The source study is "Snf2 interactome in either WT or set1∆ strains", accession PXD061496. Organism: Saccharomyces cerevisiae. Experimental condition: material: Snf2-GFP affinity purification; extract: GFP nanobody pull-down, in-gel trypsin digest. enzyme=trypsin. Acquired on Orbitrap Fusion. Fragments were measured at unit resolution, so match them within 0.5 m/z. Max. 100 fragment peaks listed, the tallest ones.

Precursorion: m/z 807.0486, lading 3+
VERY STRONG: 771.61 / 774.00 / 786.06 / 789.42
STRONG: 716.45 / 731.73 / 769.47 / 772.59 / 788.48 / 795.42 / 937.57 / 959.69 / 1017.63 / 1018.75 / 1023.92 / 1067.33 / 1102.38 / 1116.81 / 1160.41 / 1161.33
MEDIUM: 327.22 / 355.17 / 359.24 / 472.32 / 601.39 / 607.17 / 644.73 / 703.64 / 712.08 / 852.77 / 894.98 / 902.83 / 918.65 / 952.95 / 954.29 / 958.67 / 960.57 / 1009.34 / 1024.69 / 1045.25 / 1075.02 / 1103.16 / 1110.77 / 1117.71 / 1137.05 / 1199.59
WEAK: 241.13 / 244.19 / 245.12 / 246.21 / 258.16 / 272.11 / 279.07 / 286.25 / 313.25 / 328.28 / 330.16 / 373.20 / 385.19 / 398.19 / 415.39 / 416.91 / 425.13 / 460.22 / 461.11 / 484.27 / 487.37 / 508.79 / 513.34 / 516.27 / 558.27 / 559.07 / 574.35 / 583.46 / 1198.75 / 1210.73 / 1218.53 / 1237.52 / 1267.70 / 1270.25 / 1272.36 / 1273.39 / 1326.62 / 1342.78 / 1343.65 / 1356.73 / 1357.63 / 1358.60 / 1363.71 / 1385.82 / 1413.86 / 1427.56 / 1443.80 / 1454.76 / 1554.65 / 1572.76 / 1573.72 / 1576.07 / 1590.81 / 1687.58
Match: ESGVEEEEELKDSEIN[+0.9840]EILAR
How sure: 99%
Could also be: -
Modified residues: deamidation on N16; Chemical formula: C100H163N25O44; Precursor error: -1.9 ppm; Bonds covered: 13 of 20; Order taken from the database: E1-S2, G3-V4, E7-L10, L19-R21
Interpreted peaks: 355.17 is b4-H2O, 359.24 is y3, 373.20 is b4, 415.39 is y7++, 472.32 is y4, 484.27 is b5-H2O, 601.39 is y5, 644.73 is y11++, 716.45 is y6, 731.73 is b13++, 852.77 is b15++, 894.98 is y15++, 958.67 is y8, 959.69 is y16++, 1023.92 is y17++, 1045.25 is y9, 1102.38 is y19++, 1160.41 is y10, 1161.33 is y10 13C